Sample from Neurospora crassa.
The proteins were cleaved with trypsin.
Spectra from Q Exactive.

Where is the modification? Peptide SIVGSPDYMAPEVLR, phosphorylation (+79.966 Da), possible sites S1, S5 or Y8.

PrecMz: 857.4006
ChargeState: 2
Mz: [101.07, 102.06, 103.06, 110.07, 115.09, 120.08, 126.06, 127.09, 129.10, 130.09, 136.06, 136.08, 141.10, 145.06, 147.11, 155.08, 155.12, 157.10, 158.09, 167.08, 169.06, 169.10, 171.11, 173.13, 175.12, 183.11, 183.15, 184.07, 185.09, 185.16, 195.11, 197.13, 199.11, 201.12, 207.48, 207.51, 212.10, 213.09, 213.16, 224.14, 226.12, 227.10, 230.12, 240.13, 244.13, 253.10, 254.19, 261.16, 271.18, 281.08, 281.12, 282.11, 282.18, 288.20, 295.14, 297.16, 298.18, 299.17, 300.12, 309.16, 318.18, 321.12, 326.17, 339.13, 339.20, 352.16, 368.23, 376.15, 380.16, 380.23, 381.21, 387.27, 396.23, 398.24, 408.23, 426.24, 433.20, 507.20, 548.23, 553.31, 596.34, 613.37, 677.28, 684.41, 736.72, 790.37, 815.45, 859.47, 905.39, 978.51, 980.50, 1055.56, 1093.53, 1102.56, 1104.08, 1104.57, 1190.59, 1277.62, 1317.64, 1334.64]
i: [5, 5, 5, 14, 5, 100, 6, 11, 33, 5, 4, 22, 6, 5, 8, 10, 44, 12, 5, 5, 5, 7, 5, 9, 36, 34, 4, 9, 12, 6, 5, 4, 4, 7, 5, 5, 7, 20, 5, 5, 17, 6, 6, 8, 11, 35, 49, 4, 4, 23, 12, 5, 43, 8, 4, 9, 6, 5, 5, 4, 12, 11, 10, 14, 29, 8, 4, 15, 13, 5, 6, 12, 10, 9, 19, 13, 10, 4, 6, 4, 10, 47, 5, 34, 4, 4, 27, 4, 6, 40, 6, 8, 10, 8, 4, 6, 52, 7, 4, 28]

When tested against b2 at 281.08, b3 at 380.16 and y12 at 1334.64, the placement at S1 holds and the placement at S5 does not. A modification at S1 accounts for y8 at 978.51, y10 at 1190.59 and y12 at 1334.64, whereas one at Y8 does not. The peptide is S(+79.97)IVGSPDYMAPEVLR; the site is S1.

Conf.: very high
Ion assignments:
1190.59  y10
613.37  y5
282.18  b3-98
978.51  y8
175.12  y1
253.10  a2
183.11  b2-98
684.41  y6
129.10  int. VG-28
339.20  b4-98
1334.64  y12
815.45  y7
281.08  b2
136.08  immonium Y
213.09  int. PD
408.23  y7^2+
226.12  int. VGS-18
376.15  int. PDY
380.16  b3
426.24  b5-98
157.10  int. VG
185.09  int. SP
387.27  y3
244.13  int. VGS
596.34  y5-17
326.17  int. PEV
1093.53  y9
288.20  y2
352.16  a3
1277.62  y11
169.10  int. AP
227.10  int. PE
185.16  int. IV-28
141.10  int. AP-28
300.12  int. SPD
282.11  int. SPD-18
145.06  int. GS
102.06  immonium E
158.09  y1-17
213.16  int. IV
167.08  int. SP-18
199.11  int. PE-28
271.18  y2-17